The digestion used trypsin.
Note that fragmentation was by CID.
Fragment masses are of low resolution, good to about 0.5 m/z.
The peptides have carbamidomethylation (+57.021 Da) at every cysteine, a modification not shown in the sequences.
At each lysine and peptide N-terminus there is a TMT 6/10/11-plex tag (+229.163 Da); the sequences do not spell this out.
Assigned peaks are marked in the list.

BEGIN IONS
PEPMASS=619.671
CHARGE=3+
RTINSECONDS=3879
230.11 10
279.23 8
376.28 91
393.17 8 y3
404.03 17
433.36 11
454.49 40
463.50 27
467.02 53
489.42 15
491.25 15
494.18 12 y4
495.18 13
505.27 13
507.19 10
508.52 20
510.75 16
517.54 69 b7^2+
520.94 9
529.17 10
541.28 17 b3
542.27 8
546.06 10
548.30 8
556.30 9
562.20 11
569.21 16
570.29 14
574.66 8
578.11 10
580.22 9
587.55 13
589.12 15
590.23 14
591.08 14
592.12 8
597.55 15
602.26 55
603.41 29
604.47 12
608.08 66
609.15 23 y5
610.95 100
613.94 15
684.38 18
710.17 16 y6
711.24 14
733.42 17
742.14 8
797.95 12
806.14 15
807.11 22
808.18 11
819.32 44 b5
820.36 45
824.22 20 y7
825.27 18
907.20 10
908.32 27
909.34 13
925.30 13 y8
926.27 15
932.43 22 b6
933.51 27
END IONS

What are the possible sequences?
IVVYDITNTDTFAR - 99%